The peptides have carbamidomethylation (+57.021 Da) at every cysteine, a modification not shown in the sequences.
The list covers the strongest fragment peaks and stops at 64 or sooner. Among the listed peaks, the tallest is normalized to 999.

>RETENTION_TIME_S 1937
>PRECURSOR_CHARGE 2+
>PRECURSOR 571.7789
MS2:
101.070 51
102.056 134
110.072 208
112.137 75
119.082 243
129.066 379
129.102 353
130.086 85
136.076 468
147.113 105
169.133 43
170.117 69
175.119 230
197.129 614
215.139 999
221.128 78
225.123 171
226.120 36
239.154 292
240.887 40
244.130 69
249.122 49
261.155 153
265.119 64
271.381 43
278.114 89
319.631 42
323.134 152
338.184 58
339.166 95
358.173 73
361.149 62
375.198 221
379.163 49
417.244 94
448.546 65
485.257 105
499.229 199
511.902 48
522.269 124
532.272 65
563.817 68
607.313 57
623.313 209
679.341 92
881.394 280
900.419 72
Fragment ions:
m/z 147.113: y1+ +K
m/z 261.155: y2+ +N
m/z 375.198: y3+ +N
m/z 522.269: y4+ +F
m/z 623.313: y5+ +T
m/z 900.419: y7+ +NY
m/z 129.102: y1-H2O+
m/z 130.086: y1-NH3+
m/z 244.130: y2-NH3+
m/z 358.173: y3-NH3+
m/z 225.123: b2-H2O+
m/z 339.166: b3-H2O+
m/z 102.056: a1+
m/z 215.139: a2+
m/z 221.128: internal-TF-CO
m/z 249.122: internal-TF
m/z 265.119: internal-YT
m/z 278.114: internal-NY
m/z 361.149: internal-NYT-H2O
m/z 379.163: internal-NYT
m/z 136.076: immonium Y
Candidate sequences:
* EINYTFNNK (99%)
Modifications: none
Calculated mass: 1141.5404 Da
Bonds covered: 6 of 8
Source protein: Transglutaminase-like domain-containing protein (TPE_1438, S5ZZX4)
Residues: 194-202
Neutral mass: 1141.543 Da
Likely co-fragmented peptide: TCSDFDIER, 2+, precursor 571.74. Ions: y1+ 175.119, y3+ 417.244, y4+ 532.272, y5+ 679.341, y7+ 881.394

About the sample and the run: Sample conditions: organism: Treponema pedis; material: cell pellet. Proteolysis: trypsin. The mass spectrometer used for acquisition was Q Exactive.